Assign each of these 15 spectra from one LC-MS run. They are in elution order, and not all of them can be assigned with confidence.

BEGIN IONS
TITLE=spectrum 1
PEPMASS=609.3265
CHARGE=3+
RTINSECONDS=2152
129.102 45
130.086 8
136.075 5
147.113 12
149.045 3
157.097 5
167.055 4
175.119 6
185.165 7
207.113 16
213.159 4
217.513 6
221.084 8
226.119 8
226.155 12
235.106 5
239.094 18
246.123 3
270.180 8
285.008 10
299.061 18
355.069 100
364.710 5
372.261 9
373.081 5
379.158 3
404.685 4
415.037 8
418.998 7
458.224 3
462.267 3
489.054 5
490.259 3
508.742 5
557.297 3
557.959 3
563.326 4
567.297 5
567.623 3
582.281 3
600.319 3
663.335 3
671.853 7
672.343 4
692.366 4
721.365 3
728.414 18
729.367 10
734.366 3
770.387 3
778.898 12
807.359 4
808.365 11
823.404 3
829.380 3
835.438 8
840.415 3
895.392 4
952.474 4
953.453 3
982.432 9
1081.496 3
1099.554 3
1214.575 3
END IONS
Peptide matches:
  GVIVDKDFSHPQMPKK, 99%
Calculated mass: 1824.9556 Da
Taxon: Mus musculus
Neutral mass: 1824.958 Da
Fragment assignments: y1 (147.113), y3 (372.261), y6 (728.414), y6^2 (364.710), y9 (1099.554), y11^2 (671.853), y12^2 (729.367), y13^2 (778.898), y14^2 (835.438), y14^3 (557.297), b2 (157.097), b3 (270.180), y1-NH3 (130.086), y11-NH3^2 (663.335), y13-NH3^2 (770.387), a2 (129.102), int VDKD (458.224)

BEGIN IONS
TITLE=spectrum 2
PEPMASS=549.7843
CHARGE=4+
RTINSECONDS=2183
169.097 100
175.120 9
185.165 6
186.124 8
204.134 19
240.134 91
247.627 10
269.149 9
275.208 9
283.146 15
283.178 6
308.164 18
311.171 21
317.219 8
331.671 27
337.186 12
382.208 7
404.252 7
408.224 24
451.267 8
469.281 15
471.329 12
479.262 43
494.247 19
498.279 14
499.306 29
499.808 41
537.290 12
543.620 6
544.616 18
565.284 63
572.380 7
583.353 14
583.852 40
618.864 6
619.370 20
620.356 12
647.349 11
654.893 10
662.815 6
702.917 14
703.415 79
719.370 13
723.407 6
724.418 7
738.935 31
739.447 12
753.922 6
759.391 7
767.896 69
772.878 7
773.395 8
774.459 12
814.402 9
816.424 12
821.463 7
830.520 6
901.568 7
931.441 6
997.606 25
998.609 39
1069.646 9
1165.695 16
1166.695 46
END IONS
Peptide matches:
  HRAEAPPLQREDSGTFSLGK, 90%
Calculated mass: 2195.1083 Da
Taxon: Mus musculus
Neutral mass: 2195.108 Da
Fragment assignments: y2 (204.134), y3 (317.219), y4 (404.252), y13^2 (719.370), y14^2 (767.896), y15^2 (816.424), y15^3 (544.616), b4 (494.247), b4^2 (247.627), b5 (565.284), b5^2 (283.146), b6^2 (331.671), b7 (759.391), b14^2 (772.878), y2-H2O (186.124), b15-H2O^2 (814.402), b17-H2O^2 (931.441), a5 (537.290)

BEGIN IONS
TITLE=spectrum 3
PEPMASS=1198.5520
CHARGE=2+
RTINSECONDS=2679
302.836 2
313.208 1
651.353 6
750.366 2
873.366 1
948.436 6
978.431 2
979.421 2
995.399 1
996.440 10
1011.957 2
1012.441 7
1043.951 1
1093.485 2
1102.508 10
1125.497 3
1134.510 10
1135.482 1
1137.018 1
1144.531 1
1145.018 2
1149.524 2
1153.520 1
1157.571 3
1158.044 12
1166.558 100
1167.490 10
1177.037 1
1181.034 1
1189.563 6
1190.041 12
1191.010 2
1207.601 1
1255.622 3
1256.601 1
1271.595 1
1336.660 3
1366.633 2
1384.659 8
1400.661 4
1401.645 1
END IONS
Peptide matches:
  RRGHNEM[+15.9949]DEPMFTQPLMYK, 70%
  RRGHNEMDEPM[+15.9949]FTQPLMYK, 15%
The doubt is over which residue is modified.
Taxon: Mus musculus
Neutral mass: 2395.089 Da
Fragment assignments for the first candidate: y5 (651.353), y10 (1255.622), y11 (1384.659), b2 (313.208), b6 (750.366), b8 (1012.441), b14^2 (873.366), b16^2 (978.431), b17^2 (1043.951), b18^2 (1125.497), y11-H2O (1366.633), b8-CH4SO (948.436), b8-NH3 (995.399), prec-H2O^2 (1189.563), prec-NH3^2 (1190.041)

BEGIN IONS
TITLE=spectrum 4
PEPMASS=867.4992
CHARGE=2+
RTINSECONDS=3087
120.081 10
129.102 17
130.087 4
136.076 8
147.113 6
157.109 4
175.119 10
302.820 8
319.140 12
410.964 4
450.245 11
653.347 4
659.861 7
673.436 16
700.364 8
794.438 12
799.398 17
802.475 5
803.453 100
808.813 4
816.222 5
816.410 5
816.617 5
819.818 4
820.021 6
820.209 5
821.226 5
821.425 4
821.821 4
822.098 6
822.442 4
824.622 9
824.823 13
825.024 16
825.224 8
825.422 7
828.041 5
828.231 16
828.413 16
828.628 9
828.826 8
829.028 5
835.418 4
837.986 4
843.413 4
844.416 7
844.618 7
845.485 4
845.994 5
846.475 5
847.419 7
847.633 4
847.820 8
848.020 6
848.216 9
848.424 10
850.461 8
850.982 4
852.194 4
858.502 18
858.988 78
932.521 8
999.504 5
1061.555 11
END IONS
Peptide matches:
  RISGLIYEETRGVLK, 90%
Calculated mass: 1732.9836 Da
Neutral mass: 1732.984 Da
Fragment assignments: y1 (147.113), y6 (673.436), y7 (802.475), b8 (932.521), b9 (1061.555), b11^2 (659.861), b14^2 (794.438), y1-H2O (129.102), y1-NH3 (130.087), prec-H2O^2 (858.502), prec-NH3^2 (858.988), immonium Y (136.076)

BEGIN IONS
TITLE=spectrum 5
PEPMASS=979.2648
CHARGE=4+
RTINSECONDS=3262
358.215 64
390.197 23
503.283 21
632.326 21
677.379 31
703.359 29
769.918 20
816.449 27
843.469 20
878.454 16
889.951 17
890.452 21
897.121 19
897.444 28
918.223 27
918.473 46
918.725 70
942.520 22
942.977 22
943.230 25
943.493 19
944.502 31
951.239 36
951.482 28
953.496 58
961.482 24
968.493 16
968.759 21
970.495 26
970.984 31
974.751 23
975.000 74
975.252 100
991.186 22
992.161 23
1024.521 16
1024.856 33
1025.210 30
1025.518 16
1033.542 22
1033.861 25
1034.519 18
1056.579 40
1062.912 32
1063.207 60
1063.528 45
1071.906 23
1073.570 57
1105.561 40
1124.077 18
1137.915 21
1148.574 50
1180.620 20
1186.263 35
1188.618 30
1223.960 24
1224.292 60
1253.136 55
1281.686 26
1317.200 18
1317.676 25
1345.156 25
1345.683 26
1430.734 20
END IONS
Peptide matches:
  LMLLEKDVNPGAKEETPGQRPVVTETHQLAELNEK, 99%
Calculated mass: 3913.0255 Da
Taxon: Mus musculus
Neutral mass: 3913.030 Da
Fragment assignments: y3 (390.197), y4 (503.283), y5 (632.326), y6 (703.359), y7 (816.449), y8 (944.502), y19^2 (1073.570), y20^2 (1124.077), y21^2 (1188.618), y22^2 (1253.136), y23^2 (1317.200), y23^3 (878.454), y26^3 (953.496), y28^3 (1024.521), y30^3 (1105.561), y31^3 (1148.574), y32^3 (1186.263), y33^3 (1223.960), b3 (358.215), b7 (843.469), b8 (942.520), b9 (1056.579), b12 (1281.686), b14^2 (769.918), b28^3 (1033.542), b31^3 (1137.915), prec-H2O^4 (974.751), prec-NH3^4 (975.000), prec-NH3^4 M+1 (975.252), y28^3 M+1 (1024.856), y33^3 M+1 (1224.292)

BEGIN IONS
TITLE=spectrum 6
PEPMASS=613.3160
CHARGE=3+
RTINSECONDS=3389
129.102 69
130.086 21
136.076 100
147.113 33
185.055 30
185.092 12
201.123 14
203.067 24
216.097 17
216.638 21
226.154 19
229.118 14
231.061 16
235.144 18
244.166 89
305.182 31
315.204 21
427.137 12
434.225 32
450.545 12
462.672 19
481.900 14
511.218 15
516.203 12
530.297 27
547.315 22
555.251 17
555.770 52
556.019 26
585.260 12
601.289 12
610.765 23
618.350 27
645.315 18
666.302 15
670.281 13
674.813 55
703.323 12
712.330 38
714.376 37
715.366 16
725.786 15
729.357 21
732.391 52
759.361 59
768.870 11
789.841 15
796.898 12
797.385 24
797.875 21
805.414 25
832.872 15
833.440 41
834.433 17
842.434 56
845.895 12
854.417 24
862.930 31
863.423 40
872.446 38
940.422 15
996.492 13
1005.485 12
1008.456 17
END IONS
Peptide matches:
  IDSRLEQYTNAIEGTK, 99%
Calculated mass: 1836.9218 Da
Taxon: Mus musculus
Neutral mass: 1836.926 Da
Fragment assignments: y1 (147.113), y3 (305.182), y4 (434.225), y5 (547.315), y6 (618.350), y7 (732.391), y8 (833.440), y9 (996.492), y14^2 (805.414), y15^2 (862.930), b2 (229.118), b6 (714.376), b7 (842.434), b8 (1005.485), y1-H2O (129.102), y1-NH3 (130.086), y7-NH3 (715.366), y14-NH3^2 (796.898), y15-NH3^2 (854.417), a2 (201.123), immonium Y (136.076)

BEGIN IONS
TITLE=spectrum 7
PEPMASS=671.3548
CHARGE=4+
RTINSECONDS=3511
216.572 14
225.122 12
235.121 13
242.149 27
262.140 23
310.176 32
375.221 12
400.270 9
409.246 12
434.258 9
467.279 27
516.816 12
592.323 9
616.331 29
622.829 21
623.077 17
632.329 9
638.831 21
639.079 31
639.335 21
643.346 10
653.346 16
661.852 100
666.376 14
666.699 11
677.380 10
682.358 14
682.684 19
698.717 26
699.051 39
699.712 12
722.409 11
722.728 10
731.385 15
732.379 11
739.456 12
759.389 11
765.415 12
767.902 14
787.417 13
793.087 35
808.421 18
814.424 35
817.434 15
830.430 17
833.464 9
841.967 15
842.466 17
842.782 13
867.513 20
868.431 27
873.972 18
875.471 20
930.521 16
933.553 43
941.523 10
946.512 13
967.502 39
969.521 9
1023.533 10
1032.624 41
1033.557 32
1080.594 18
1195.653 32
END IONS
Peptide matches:
  LQM[+15.9949]EAPHIIVGTPGRVFDM[+15.9949]LNRR, 90%
Calculated mass: 2681.3894 Da
Taxon: Mus musculus
Neutral mass: 2681.390 Da
Fragment assignments: y13^2 (767.902), y14^2 (817.434), y15^2 (873.972), y16^2 (930.521), y17^3 (666.376), y18^3 (698.717), y19^3 (722.409), y20^3 (765.415), y21^3 (814.424), b2 (242.149), y13-NH3^2 (759.389), y14-H2O^2 (808.421), b2-NH3 (225.122), y18^3 M+1 (699.051)
Likely co-fragmented peptide: VRELLQQISAFDNVPRK, 3+, precursor 671.71. Ions: y3 (400.270), b7 (867.513), y7 (875.471), y8 (946.512)

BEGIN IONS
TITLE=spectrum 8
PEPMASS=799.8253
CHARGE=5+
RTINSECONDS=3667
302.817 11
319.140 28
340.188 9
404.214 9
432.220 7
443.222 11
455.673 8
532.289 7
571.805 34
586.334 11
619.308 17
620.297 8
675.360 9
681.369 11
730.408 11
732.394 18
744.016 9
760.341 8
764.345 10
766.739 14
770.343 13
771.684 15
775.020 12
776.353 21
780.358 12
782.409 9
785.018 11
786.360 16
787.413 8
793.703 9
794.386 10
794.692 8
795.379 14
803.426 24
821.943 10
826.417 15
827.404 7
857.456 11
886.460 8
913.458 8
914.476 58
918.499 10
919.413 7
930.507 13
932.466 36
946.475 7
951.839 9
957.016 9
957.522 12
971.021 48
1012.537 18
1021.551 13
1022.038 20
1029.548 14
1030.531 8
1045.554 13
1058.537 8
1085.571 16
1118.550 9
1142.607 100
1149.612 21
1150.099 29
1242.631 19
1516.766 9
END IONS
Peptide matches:
  ILDKLRHTHVQDGEAGGITQQIGATNVPLEAINEQTK, 90%
Calculated mass: 3994.0872 Da
Taxon: Mus musculus
Neutral mass: 3994.090 Da
Fragment assignments: y5 (619.308), y6 (732.394), y7 (803.426), y8 (932.466), y9 (1045.554), y10 (1142.607), y10^2 (571.805), b14^2 (821.943), b15^2 (857.456), b17^2 (914.476), b18^2 (971.021), b19^2 (1021.551), b19^3 (681.369), b20^2 (1085.571), b21^2 (1149.612), b21^3 (766.739), b27^3 (951.839), b19-H2O^2 (1012.537), int PLE (340.188)

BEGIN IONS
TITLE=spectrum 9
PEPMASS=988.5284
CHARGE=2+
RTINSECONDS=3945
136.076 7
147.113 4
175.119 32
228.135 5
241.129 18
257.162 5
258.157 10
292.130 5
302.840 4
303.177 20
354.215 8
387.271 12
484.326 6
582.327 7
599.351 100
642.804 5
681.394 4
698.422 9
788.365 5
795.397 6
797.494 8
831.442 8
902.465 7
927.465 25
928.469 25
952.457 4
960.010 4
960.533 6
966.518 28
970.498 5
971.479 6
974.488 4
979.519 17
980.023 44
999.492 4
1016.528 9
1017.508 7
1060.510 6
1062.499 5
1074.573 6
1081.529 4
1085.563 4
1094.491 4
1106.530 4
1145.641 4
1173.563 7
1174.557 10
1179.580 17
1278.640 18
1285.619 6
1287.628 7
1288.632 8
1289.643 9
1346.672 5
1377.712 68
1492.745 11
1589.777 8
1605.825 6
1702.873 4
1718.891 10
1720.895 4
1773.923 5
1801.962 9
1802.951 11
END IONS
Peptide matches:
  TRIIDVVYNASNNELVR, 99%
Calculated mass: 1975.0487 Da
Taxon: Mus musculus
Neutral mass: 1975.042 Da
Fragment assignments: y1 (175.119), y3 (387.271), y7 (831.442), y8 (902.465), y9 (1016.528), y10 (1179.580), y11 (1278.640), y12 (1377.712), y13 (1492.745), y14 (1605.825), y15 (1718.891), b2 (258.157), b4 (484.326), b5 (599.351), b6 (698.422), b7 (797.494), b8 (960.533), b9 (1074.573), b10 (1145.641), b14 (1589.777), b14^2 (795.397), b15 (1702.873), b16 (1801.962), y2-NH3 (257.162), y9-NH3 (999.492), b2-NH3 (241.129), b3-NH3 (354.215), b5-NH3 (582.327), b6-NH3 (681.394), prec-H2O^2 (979.519), prec-NH3^2 (980.023), immonium Y (136.076), b16 M+1 (1802.951)

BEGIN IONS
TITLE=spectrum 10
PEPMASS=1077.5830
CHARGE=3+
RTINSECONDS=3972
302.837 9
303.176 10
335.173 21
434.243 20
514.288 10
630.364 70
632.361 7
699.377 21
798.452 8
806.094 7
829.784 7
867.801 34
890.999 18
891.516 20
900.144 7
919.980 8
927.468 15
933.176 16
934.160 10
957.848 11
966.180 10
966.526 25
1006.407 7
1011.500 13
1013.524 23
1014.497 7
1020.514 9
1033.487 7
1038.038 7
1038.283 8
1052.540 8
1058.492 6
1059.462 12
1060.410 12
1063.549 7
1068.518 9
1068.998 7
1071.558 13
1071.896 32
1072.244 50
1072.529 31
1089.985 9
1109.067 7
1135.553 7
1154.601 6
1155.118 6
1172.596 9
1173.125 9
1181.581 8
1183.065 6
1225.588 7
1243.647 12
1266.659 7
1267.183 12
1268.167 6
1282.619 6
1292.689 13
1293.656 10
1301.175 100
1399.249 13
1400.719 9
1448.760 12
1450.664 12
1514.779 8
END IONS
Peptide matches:
  INRVTDRNITLSLVANPSHLEAADPVVMGK, 60%
  something unlisted, 40%
Neutral mass: 3229.727 Da
Fragment assignments: y3 (335.173), y4 (434.243), y6 (630.364), y12 (1266.659), b6 (699.377), b14^2 (798.452), b16^2 (890.999), b24^2 (1301.175), b26^2 (1399.249), b27^2 (1448.760), b24-NH3^2 (1292.689), prec-H2O^3 (1071.558), prec-NH3^3 (1071.896)

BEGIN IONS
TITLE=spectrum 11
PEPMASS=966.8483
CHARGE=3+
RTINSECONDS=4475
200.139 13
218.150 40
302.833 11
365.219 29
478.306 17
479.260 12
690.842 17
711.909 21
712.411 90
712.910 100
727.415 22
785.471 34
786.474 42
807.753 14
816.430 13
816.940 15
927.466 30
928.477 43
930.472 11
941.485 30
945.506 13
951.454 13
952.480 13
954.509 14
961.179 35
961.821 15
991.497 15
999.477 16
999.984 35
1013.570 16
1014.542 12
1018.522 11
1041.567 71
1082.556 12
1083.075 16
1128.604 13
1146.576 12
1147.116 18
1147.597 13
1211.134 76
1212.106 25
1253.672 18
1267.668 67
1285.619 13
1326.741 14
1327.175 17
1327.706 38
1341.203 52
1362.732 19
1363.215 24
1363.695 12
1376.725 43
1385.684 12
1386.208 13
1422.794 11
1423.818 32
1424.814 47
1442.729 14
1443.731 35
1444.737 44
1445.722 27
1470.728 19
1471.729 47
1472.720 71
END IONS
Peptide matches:
  ASSRLENLGIPEEELLRQQQELFAK, 90%
Calculated mass: 2897.5247 Da
Taxon: Mus musculus
Neutral mass: 2897.523 Da
Fragment assignments: y2 (218.150), y3 (365.219), y4 (478.306), y13^2 (816.430), y17^2 (1014.542), b9 (928.477), b10 (1041.567), b12 (1267.668), b17^2 (954.509), b18^2 (1018.522), b19^2 (1082.556), b21^2 (1211.134), b23^2 (1341.203), b24^2 (1376.725), y2-H2O (200.139), b17-H2O^2 (945.506), a10 (1013.570), prec-NH3^3 (961.179)

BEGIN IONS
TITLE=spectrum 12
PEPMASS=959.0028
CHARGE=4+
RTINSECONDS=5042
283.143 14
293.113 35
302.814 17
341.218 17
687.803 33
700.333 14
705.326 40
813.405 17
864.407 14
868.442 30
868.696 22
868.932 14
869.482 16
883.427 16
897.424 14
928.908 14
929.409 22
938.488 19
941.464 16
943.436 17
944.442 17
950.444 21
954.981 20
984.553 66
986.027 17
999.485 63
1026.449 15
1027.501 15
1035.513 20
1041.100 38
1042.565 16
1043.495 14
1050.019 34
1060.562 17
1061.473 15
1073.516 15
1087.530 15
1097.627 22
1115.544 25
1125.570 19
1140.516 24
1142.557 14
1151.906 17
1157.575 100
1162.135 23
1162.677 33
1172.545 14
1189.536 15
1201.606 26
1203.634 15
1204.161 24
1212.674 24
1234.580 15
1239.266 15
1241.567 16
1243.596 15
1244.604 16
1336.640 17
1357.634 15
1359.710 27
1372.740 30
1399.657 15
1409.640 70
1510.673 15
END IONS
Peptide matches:
  RLIVDVIRFQPGETLTEILETPATNEQEAEHQR, 90%
Calculated mass: 3831.9755 Da
Taxon: Mus musculus
Neutral mass: 3831.982 Da
Fragment assignments: y7 (897.424), y8 (1026.449), y9 (1140.516), y10 (1241.567), y12 (1409.640), y12^2 (705.326), y13 (1510.673), b17^2 (984.553), b18^2 (1041.100), b19^2 (1097.627), b20^2 (1162.135), b21^2 (1212.674), b21-NH3^2 (1204.161)

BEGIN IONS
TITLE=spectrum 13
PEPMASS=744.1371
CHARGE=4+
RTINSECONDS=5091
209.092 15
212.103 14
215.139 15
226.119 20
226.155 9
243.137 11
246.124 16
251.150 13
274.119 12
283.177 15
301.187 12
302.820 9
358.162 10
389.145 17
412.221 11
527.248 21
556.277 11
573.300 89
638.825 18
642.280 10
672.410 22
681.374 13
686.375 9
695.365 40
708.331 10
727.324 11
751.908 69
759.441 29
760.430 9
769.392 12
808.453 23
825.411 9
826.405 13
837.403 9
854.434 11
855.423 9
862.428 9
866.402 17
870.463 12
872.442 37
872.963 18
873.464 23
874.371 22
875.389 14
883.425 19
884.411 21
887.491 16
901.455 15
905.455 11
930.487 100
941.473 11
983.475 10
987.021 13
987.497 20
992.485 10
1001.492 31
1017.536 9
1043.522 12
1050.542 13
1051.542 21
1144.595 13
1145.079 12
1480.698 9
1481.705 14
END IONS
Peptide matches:
  LLDNHDQRGLGGILLEDIEEGLPNSQK, 90%
Calculated mass: 2972.5203 Da
Taxon: Mus musculus
Neutral mass: 2972.519 Da
Fragment assignments: y5 (573.300), y6 (686.375), y8 (872.442), y9 (1001.492), b6 (708.331), b8 (992.485), b12^2 (638.825), b13^2 (695.365), b14^2 (751.908), b15^2 (808.453), b16^2 (872.963), b17^2 (930.487), b18^2 (987.021), b19^2 (1051.542), b21^2 (1144.595), y5-NH3 (556.277), y8-H2O (854.434), y8-NH3 (855.423), y9-H2O (983.475), int PN (212.103), int LED (358.162), int LPNS (412.221), b16^2 M+1 (873.464)

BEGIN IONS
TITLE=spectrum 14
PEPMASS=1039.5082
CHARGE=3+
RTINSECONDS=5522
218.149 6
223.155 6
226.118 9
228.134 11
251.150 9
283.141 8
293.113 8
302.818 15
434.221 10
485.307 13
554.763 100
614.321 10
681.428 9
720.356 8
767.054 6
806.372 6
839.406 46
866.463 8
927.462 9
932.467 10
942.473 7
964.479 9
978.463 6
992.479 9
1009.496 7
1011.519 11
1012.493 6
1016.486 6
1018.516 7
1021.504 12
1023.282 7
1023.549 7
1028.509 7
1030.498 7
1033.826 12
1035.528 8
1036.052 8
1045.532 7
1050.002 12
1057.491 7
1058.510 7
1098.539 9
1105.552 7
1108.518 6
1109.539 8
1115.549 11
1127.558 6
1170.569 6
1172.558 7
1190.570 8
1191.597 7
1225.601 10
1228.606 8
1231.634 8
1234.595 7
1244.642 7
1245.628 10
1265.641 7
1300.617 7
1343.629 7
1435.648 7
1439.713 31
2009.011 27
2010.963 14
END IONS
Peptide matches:
  [-17.0265]-QVFGAFGEIRHVDIPMLDPYREEMAGR, 60%
  something unlisted, 40%
Neutral mass: 3115.503 Da
Fragment assignments: y4 (434.221), y9 (1108.518), y9^2 (554.763), y14^2 (839.406), b9 (932.467), b11 (1225.601), b13 (1439.713), b13^2 (720.356), b18 (2009.011), y17-H2O (2010.963), prec-NH3^3 (1033.826)

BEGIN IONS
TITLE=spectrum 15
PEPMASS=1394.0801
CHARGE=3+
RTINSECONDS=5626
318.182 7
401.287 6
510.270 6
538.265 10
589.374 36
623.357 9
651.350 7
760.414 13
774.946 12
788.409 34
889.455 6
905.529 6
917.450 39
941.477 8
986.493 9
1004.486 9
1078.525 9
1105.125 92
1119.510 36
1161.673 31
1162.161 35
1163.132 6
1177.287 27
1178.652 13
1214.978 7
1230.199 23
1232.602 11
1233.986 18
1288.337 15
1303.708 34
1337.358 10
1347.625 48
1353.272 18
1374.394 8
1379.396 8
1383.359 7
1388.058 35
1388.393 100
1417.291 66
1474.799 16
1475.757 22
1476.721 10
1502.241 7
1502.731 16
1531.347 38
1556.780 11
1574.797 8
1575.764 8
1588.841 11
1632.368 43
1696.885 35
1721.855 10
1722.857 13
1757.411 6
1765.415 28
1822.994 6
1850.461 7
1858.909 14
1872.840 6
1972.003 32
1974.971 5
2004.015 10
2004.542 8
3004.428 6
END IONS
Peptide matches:
  LGFYGLHESDLDKVFHLPTTTFIGGQEPALPLREIIR, 99%
Calculated mass: 4179.2157 Da
Taxon: Mus musculus
Neutral mass: 4179.218 Da
Fragment assignments: y3 (401.287), y10^2 (589.374), y14^2 (774.946), y20^2 (1105.125), y21^2 (1161.673), y22^2 (1230.199), y23^2 (1303.708), y24^2 (1353.272), y25^2 (1417.291), y26^2 (1474.799), y27^2 (1531.347), y29^2 (1632.368), y30^2 (1696.885), y31^2 (1765.415), y33^2 (1850.461), b3 (318.182), b5 (538.265), b6 (651.350), b7 (788.409), b8 (917.450), b9 (1004.486), b10 (1119.510), b11 (1232.602), b12 (1347.625), b14 (1574.797), b15 (1721.855), b16 (1858.909), b17 (1972.003), b17^2 (986.493), b27^2 (1502.241), b14-H2O (1556.780), a5 (510.270), a6 (623.357), a7 (760.414), a8 (889.455), prec-H2O^3 (1388.058), prec-NH3^3 (1388.393), b27^2 M+1 (1502.731), b15 M+1 (1722.857)

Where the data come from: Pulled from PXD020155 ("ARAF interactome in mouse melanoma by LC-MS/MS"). Species of origin: Mus musculus. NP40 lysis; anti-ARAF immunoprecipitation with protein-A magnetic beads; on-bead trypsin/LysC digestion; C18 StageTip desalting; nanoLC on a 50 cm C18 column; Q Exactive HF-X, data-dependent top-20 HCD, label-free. The peptides result from digestion with trypsin. The peptide ions were fragmented by HCD; the mass spectrometer was Q Exactive HF-X.